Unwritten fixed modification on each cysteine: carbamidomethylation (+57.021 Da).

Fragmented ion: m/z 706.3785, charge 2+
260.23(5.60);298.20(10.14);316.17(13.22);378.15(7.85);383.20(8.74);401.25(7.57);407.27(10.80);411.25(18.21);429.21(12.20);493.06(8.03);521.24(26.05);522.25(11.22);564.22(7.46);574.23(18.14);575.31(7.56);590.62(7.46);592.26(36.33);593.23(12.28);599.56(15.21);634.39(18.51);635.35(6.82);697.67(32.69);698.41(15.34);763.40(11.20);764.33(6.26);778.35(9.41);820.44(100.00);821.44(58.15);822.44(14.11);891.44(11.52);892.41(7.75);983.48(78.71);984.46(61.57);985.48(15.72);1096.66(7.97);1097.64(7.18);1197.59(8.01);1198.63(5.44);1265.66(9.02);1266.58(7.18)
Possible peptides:
1. VDTLYGEINFLK | very strong, 99%
Molecular formula: C66H102N14O20
Monoisotopic mass: 1410.7395 Da
Explained intensity: 89%
Bond coverage: 10 of 11
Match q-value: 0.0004
Order not fixed by the main ion series: V1-D2
Identified fragments:
260.23	y2+
407.27	y3+
521.24	y4+
634.39	y5+
763.40	y6+
820.44	y7+
983.48	y8+
1096.66	y9+
1197.59	y10+
599.56	y10++
316.17	b3+
429.21	b4+
592.26	b5+
778.35	b7+
891.44	b8+
1265.66	b11+
298.20	b3-H2O+
411.25	b4-H2O+
574.23	b5-H2O+
401.25	a4+
564.22	a5+
697.67	p-H2O++
522.25	y4+ isotope
575.31	b5-H2O+ isotope
593.23	b5+ isotope
635.35	y5+ isotope
764.33	y6+ isotope
821.44	y7+ isotope
892.41	b8+ isotope
984.46	y8+ isotope
1198.63	y10+ isotope
1266.58	b11+ isotope

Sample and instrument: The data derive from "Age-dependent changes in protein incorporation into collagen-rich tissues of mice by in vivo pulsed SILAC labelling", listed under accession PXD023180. The sample comes from Mus musculus. Conditions of this sample: treatment: pulsed SILAC heavy lysine diet. enzyme=trypsin. Peptides were fragmented with CID. MS2 resolution: low (0.5 m/z tolerance).